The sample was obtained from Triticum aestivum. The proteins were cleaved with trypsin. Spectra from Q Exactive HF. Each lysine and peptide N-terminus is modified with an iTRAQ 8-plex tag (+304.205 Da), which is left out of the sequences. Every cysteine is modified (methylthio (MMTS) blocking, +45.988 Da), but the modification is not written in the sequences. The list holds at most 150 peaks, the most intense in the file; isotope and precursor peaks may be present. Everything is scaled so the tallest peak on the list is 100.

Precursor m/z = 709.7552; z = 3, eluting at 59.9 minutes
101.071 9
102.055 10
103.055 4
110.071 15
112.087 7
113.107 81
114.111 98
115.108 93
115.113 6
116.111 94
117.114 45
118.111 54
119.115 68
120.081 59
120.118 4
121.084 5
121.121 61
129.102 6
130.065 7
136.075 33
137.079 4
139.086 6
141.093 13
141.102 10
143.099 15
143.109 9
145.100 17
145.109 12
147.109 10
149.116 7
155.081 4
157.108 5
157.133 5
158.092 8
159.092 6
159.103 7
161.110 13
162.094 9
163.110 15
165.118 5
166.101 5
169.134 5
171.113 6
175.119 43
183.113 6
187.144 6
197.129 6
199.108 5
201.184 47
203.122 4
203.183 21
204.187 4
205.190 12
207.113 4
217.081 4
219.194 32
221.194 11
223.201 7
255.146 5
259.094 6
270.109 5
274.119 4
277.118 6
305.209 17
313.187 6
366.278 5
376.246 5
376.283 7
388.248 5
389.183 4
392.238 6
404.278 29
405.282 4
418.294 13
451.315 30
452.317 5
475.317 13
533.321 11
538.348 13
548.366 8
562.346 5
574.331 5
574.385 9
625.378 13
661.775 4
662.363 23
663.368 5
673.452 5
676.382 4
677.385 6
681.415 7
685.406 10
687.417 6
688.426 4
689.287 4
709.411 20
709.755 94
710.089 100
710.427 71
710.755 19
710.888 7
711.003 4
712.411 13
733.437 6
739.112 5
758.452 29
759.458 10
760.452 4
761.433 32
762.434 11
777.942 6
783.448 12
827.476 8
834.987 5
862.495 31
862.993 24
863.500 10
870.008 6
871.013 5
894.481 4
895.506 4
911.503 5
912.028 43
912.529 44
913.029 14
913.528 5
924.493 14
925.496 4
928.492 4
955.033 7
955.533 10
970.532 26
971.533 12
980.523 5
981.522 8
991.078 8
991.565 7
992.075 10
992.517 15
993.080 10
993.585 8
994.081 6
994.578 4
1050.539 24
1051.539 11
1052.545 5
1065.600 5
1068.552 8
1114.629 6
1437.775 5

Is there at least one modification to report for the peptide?
No, none.

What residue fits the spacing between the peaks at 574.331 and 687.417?
Here the gap is 113.086, a match for leucine or isoleucine (L/I) with its residue mass of 113.084.

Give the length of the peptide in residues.
Residue count: 17.

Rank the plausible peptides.
VAVVTINRPDALNALTR (99%)

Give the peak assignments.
[(175.119, "y1"), (574.331, "y5"), (687.417, "y6"), (758.452, "y7"), (970.532, "y9"), (677.385, "y12++"), (862.495, "y16++"), (404.278, "b1"), (475.317, "b2"), (574.385, "b3"), (673.452, "b4"), (685.406, "b10++"), (870.008, "b14++"), (157.108, "y1-H2O"), (158.092, "y1-NH3"), (1437.775, "y13-NH3"), (712.411, "b11-NH3++"), (376.283, "a1"), (709.755, "parent+++"), (112.087, "imm R-NH3"), (113.107, "reporter ion"), (114.111, "reporter ion"), (115.108, "reporter ion"), (115.113, "reporter ion"), (116.111, "reporter ion"), (117.114, "reporter ion"), (118.111, "reporter ion"), (119.115, "reporter ion"), (120.118, "reporter ion"), (121.121, "reporter ion"), (405.282, "b1 iso1"), (688.426, "y6 iso1"), (710.089, "parent+++ iso1"), (710.427, "parent+++ iso2"), (710.755, "parent+++ iso3"), (759.458, "y7 iso1"), (862.993, "y16++ iso1"), (863.500, "y16++ iso2"), (971.533, "y9 iso1")]

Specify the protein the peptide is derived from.
Uncharacterized protein (LOC123097662, A0A3B6JIP9), residues 23 to 39 (shared; other genes: 2).

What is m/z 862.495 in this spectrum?
m/z 862.495 represents y16++, namely the last 16 residues (AVVTINRPDALNALTR), charge 2+.

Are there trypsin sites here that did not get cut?
None present.

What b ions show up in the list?
b1, b2, b3, b4, b10 and b14.